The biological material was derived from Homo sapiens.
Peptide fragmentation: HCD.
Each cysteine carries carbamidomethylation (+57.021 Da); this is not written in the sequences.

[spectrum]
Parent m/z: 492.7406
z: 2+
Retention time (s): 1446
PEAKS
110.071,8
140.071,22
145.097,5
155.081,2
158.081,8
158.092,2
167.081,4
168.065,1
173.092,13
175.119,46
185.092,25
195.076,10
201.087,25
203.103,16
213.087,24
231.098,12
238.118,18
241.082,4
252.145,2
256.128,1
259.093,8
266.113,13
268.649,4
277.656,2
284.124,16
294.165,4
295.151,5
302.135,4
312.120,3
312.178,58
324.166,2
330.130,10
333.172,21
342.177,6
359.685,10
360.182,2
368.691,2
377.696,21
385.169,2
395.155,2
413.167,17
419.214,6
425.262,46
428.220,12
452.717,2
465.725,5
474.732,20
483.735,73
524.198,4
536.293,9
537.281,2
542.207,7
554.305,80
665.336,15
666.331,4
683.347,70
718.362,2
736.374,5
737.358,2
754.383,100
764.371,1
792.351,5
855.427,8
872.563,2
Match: ETAEEIHR, probability 99%
Elemental formula: C40H65N13O16
Source protein: tRNA (cytosine(38)-C(5))-methyltransferase (TRDMT1, O14717)
Residues: 233-240
Taxon: Homo sapiens
Neutral mass: 983.467 Da
Fragment assignments: y6 at 754.383, y4 at 554.305, precursor-H2O^2 at 483.735, y5 at 683.347, y2 at 312.178, y3 at 425.262, y1 at 175.119, internal-AE at 201.087, b2-H2O at 213.087, y6^2 at 377.696, y5-H2O^2 at 333.172, b4-H2O at 413.167, a2 at 203.103, b3-H2O at 284.124, y5-H2O at 665.336, internal-TA at 173.092, b2 at 231.098, y7^2 at 428.220, internal-AEE at 330.130, y4-H2O at 536.293, internal-EE at 259.093, y7 at 855.427, immonium H at 110.071, b5-H2O at 542.207, y5^2 at 342.177, y7-H2O^2 at 419.214, y6-H2O at 736.374, b7-H2O at 792.351, y2-NH3 at 295.151, internal-TA-CO at 145.097, b3 at 302.135, y4-H2O^2 at 268.649, y2-H2O at 294.165, internal-EE-H2O at 241.082, internal-AEE-H2O at 312.120, y6-NH3 at 737.358, internal-TA-H2O at 155.081, y6-H2O^2 at 368.691, y4^2 at 277.656, y4-NH3 at 537.281, y1-NH3 at 158.092